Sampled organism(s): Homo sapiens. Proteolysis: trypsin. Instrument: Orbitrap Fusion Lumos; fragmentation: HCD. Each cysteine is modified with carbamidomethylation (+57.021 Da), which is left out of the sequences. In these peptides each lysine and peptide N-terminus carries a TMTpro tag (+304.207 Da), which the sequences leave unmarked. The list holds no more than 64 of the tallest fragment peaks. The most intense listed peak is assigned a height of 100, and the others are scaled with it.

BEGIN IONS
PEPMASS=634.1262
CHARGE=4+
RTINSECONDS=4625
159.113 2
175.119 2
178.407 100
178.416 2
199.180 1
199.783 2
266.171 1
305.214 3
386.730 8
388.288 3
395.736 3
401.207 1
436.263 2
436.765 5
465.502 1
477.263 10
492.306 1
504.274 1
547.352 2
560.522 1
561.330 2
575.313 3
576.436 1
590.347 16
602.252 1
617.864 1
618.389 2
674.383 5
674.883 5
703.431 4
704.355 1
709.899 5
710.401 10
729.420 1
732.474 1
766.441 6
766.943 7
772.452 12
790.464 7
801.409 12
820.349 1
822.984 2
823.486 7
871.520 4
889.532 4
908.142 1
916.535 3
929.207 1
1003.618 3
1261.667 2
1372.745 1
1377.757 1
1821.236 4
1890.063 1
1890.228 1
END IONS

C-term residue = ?
R (arginine).

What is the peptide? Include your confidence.
GDIISVIIANKPEASLER
Match confidence: confident

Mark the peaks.
175.119  y1
305.214  whole tag
401.207  y7++
477.263  b2
504.274  y4
575.313  y5
590.347  b3
618.389  int(ANK)
674.383  y9++
674.883  y9++ M+1
703.431  b4
704.355  y6
709.899  y10++
766.441  y11++
766.943  y11++ M+1
772.452  b5-H2O
790.464  b5
801.409  y7
822.984  y12++
871.520  b6-H2O
889.532  b6